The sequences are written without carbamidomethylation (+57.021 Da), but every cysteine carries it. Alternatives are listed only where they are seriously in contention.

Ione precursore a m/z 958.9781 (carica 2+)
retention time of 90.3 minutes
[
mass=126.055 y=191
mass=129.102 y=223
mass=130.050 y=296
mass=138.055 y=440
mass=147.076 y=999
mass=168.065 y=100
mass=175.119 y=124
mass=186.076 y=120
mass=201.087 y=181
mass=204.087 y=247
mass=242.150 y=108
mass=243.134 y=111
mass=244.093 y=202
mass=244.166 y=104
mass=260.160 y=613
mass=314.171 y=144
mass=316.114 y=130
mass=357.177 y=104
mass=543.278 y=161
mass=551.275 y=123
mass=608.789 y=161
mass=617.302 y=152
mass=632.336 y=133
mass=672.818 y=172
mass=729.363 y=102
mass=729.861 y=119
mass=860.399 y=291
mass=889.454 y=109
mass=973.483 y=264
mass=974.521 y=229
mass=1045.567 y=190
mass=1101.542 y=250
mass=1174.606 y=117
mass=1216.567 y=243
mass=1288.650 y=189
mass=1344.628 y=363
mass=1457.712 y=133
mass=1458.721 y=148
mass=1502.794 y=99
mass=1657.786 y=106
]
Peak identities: y10 974.521, y11 1045.567, y13 1288.650, y6 632.336, b3 316.114, y1 175.119, y12 1174.606, y15 1502.794
Possible identities:
1. ADEVTLNEAGSVVGAVETR 0.90
PTMs: none
Formula: C79H133N23O32
Calculated mass: 1915.9487 Da
Mass error: -3.7 ppm
Explained intensity: 15%
Bond coverage: 8 of 18
Protein match: Paralemmin-1 (PALM, F1N3Q4)
Precursor neutral mass: 1915.942 Da
Order not shown by the fragments: A1-E3, T5-L6, G10-V13, G14-T18

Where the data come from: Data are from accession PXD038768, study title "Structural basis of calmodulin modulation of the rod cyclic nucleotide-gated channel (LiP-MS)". The sample was sourced from Bos taurus. Sample details: material: rod outer segment membranes. The digest was prepared with trypsin. Instrument used: Orbitrap Exploris 480. Fragmentation used: HCD.